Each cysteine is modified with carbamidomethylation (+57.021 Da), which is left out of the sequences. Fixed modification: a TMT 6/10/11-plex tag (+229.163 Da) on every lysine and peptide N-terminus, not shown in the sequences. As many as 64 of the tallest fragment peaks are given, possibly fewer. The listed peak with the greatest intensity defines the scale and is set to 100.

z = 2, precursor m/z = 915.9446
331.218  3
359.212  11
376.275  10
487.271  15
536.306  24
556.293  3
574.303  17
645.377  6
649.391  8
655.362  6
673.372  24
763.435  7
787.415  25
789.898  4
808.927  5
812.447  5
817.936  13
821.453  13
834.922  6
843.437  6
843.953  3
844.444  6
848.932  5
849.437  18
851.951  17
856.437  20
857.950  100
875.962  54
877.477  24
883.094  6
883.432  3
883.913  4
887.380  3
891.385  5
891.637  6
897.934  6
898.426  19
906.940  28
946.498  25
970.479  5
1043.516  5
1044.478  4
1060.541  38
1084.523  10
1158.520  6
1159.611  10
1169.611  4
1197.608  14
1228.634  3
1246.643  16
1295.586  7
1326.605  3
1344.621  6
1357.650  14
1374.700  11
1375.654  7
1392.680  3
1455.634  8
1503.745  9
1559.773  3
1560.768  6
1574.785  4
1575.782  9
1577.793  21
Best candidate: EQSVNS[Phospho]NNICK [99%]
Elemental formula: C66[13C]8H126N19[15N]2O28PS; Calculated monoisotopic mass: 1829.8749 Da; Cleavages seen: 10 of 10; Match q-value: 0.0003; Source protein: Uncharacterized protein (PF3D7_1405000, Q8IM44); Position in protein: 204-214; Observed mass: 1829.875 Da
What each peak is: {"376.28": "y1 +K", "536.31": "y2 +C", "649.39": "y3 +I", "763.44": "y4 +N", "877.48": "y5 +N", "1044.48": "y6 +S[Phospho]", "1158.52": "y7 +N", "1344.62": "y9 +SV", "359.21": "b1 +E", "487.27": "b2 +Q", "574.30": "b3 +S", "673.37": "b4 +V", "787.42": "b5 +N", "1295.59": "b9", "946.50": "y6-98", "1060.54": "y7-98", "1159.61": "y8-98", "1246.64": "y9-98", "1326.61": "y9-18", "1374.70": "y10-98", "556.29": "b3-18", "655.36": "b4-18", "856.44": "b6-98", "970.48": "b7-98", "1084.52": "b8-98", "1197.61": "b9-98", "1357.65": "b10-98", "331.22": "a1", "645.38": "a4", "906.94": "prec-18^2+"}

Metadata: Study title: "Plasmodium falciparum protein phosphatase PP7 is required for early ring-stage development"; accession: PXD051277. Taxon: Plasmodium falciparum 3D7. Peptides were generated by digestion with trypsin. Run on Orbitrap Eclipse, fragmented with CID.